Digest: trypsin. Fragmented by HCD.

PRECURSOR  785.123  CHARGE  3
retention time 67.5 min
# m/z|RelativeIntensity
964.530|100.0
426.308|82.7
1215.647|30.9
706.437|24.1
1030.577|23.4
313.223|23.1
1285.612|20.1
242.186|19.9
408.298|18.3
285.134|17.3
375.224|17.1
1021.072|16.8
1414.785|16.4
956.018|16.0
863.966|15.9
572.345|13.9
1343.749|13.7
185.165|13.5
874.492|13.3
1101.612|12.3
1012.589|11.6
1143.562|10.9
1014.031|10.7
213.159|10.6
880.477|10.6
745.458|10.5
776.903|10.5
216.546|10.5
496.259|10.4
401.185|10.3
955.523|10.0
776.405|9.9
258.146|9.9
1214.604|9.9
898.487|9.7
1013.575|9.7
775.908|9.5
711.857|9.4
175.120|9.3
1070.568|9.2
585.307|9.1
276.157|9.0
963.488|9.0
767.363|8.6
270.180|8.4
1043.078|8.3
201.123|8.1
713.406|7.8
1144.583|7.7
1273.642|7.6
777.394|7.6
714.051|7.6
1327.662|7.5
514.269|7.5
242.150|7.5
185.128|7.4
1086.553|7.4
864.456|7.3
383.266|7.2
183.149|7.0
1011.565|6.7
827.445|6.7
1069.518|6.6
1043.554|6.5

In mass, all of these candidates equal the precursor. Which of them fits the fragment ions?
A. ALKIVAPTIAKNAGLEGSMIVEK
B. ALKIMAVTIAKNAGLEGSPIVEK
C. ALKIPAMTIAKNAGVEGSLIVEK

Which one? C, ALKIPAMTIAKNAGVEGSLIVEK. In terms of matched b and y ions, the counts are 7 for A, 7 for B and 14 for C.

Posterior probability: 99%
Matched peaks: [(185.128, "b2"), (185.165, "internal-IV-28"), (201.123, "internal-SL"), (213.159, "internal-IV"), (242.186, "internal-LK"), (258.146, "y2-18"), (276.157, "y2"), (313.223, "b3"), (375.224, "y3"), (401.185, "internal-PAMT"), (408.298, "b4-18"), (426.308, "b4"), (514.269, "internal-PAMTI"), (585.307, "internal-PAMTIA"), (874.492, "y8"), (880.477, "y17(2+)"), (955.523, "y19-18(2+)"), (956.018, "y19-17(2+)"), (964.530, "y19(2+)"), (1021.072, "y20(2+)"), (1030.577, "y10"), (1101.612, "y11"), (1215.647, "y12"), (1343.749, "y13"), (1414.785, "y14")]